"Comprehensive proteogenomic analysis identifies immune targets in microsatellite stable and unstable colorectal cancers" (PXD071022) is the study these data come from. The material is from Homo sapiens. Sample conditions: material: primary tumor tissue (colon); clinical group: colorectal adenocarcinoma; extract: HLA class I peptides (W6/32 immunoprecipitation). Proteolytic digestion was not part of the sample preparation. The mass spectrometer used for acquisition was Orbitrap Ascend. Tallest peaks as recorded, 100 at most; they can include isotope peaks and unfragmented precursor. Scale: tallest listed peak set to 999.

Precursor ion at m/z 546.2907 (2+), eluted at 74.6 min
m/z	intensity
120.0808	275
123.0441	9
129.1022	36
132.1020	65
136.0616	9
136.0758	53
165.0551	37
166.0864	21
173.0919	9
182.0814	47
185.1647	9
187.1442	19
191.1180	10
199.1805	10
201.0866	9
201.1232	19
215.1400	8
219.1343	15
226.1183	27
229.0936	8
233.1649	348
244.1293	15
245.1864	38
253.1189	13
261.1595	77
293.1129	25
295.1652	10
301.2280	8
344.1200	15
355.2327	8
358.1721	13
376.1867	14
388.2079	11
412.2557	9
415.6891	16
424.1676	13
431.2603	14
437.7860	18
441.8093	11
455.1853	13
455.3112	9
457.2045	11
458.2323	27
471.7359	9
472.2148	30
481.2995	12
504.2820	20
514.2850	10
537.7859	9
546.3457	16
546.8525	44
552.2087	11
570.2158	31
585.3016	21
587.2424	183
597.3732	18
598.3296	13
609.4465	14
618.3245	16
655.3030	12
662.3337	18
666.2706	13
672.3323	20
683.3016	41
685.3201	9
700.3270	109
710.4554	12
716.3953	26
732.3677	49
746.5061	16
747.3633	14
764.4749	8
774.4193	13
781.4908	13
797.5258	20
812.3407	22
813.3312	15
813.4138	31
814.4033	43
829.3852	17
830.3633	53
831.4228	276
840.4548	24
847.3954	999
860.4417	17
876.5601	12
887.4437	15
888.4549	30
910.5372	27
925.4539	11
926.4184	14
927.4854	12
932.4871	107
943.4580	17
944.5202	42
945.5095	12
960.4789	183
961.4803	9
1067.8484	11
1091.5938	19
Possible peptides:
1. FLDKNNDLL (confidence 0.70)
2. FIDKNNDLL (confidence 0.30)
The I/L forms fit the peaks equally well.
Precursor neutral mass: 1090.567 Da
Assigned peaks (best match): 120.0808 -> F immonium, 132.1020 -> y1, 229.0936 -> internal-NN, 233.1649 -> a2, 244.1293 -> b4-NH3++, 245.1864 -> y2, 261.1595 -> b2, 344.1200 -> internal-NND, 358.1721 -> b3-H2O, 376.1867 -> b3, 415.6891 -> b7-NH3++, 457.2045 -> internal-NNDL, 471.7359 -> b8-H2O++, 472.2148 -> internal-DKNN, 504.2820 -> b4, 618.3245 -> b5, 716.3953 -> y6, 732.3677 -> b6, 813.4138 -> y7-H2O, 829.3852 -> b7-H2O, 830.3633 -> b7-NH3, 831.4228 -> y7, 847.3954 -> b7, 927.4854 -> y8-NH3, 932.4871 -> a8, 943.4580 -> b8-NH3, 960.4789 -> b8, 961.4803 -> b8 M+1